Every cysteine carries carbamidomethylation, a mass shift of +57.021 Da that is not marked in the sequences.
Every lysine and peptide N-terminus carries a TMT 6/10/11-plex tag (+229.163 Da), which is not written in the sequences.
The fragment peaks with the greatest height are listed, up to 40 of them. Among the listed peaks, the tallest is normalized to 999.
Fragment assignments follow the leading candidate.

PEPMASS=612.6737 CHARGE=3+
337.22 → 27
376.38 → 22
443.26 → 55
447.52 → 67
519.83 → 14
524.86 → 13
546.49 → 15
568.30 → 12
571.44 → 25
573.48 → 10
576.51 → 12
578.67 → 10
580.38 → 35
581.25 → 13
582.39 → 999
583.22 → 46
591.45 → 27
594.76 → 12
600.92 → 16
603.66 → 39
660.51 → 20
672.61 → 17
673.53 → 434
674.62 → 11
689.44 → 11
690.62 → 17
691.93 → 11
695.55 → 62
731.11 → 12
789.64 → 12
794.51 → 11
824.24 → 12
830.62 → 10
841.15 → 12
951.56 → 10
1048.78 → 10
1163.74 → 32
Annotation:
y_1 +K 376.38
y_2 +A 447.52
y_4 +PE 673.53
y_4^2 337.22
b_5^2 443.26
b_7 +YD 1163.74
b_7^2 582.39
b_9^2 +PE 695.55
y_9-H2O^2 660.51
y_4 iso1 674.62
Rank 1: RIWAEYDPEAK
Confidence in the match: near certain
Formula: C79[13C]8H132N18[15N]2O23
Precursor error: +0.5 ppm
Matched intensity: 79%
Bonds covered: 4 of 10
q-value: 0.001
Source protein: Voltage-dependent L-type calcium channel subunit alpha-1C (Cacna1c, Q01815)
Taxon: Mus musculus
Neutral mass: 1834.999 Da
Order not shown by the fragments: R1-E5, Y6-D7, P8-E9

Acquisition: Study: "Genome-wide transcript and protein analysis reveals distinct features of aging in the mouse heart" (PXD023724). Organism(s): Mus musculus. Sample details: strain: Diversity Outbred; material: heart; mixed in run: 10 mice of ages 6, 12 and 18 months, both sexes. Proteolysis: trypsin. For these measurements the instrument was Orbitrap Fusion and fragmentation was done by CID. Fragments were measured at unit resolution, so match them within 0.5 m/z.